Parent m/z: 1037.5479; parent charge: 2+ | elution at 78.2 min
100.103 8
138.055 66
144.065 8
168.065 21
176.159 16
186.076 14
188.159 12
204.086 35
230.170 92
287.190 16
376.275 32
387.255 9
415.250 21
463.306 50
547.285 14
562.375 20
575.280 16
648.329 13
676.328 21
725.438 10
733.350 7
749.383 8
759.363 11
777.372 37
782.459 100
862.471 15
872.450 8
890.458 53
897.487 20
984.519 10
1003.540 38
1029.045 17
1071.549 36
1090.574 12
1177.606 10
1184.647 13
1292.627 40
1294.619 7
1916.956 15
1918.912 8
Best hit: (+229.16)-GQC(+57.02)TTLISSN(+0.98)GYVSK(+229.16)
Certainty: 99%
Elemental formula: C83[13C]8H150N20[15N]2O30S; Theoretical neutral mass: 2073.0818 Da; Explained intensity: 73%; Protein: Polymeric immunoglobulin receptor (PIGR, A0A9L0T780); Organism: Equus caballus; Measured neutral mass: 2073.081 Da
Assigned peaks: 782.459 -> y5+ | 230.170 -> whole tag | 890.458 -> b6+ | 463.306 -> y2+ | 1292.627 -> b10+ | 1003.540 -> b7+ | 777.372 -> b5+ | 1071.549 -> y8+ | 376.275 -> y1+ | 415.250 -> b2+ | 676.328 -> b4+ | 897.487 -> y6+ | 562.375 -> y3+ | 575.280 -> b3+ | 287.190 -> b1+ | 547.285 -> a3+ | 648.329 -> a4+ | 1090.574 -> b8+ | 759.363 -> b5-H2O+ | 1177.606 -> b9+ | 984.519 -> y7+ | 725.438 -> y4+ | 387.255 -> a2+ | 749.383 -> a5+ | 872.450 -> b6-H2O+

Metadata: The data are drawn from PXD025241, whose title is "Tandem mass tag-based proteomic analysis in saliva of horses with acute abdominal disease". Sample: Equus caballus. The sample: material: saliva; mixed conditions: acute abdominal disease and healthy horses with pooled internal standard. enzyme=trypsin. Instrument | Q Exactive Plus.